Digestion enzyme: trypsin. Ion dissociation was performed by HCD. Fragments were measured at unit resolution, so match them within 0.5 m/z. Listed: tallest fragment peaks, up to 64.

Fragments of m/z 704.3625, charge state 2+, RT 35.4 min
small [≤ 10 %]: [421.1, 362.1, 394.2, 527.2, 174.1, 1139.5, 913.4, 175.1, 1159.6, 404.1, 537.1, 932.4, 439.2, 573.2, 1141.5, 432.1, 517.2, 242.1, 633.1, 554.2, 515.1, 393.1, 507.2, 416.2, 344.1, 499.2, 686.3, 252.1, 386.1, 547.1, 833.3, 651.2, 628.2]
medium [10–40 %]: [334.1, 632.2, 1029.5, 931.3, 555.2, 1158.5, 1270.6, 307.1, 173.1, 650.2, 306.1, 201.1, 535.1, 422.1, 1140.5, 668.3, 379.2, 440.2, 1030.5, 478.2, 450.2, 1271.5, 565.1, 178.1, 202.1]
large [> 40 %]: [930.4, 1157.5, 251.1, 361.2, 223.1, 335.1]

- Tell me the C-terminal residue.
  Residue: arginine (R).

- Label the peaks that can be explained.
  175.1 (y1) | 416.2 (y3) | 833.3 (y6) | 930.4 (y7) | 1029.5 (y8) | 515.1 (y8++) | 1157.5 (y9) | 1270.6 (y10) | 251.1 (b2) | 379.2 (b3) | 478.2 (b4) | 527.2 (y4-H2O) | 913.4 (y7-NH3) | 1139.5 (y9-H2O) | 1140.5 (y9-NH3) | 361.2 (b3-H2O) | 223.1 (a2) | 450.2 (a4) | 931.3 (y7 isotope) | 1030.5 (y8 isotope) | 1141.5 (y9-NH3 isotope) | 1158.5 (y9 isotope) | 1271.5 (y10 isotope)

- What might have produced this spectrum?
  HLQVPC(cam)QELQR 99%

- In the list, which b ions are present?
  b2, b3 and b4.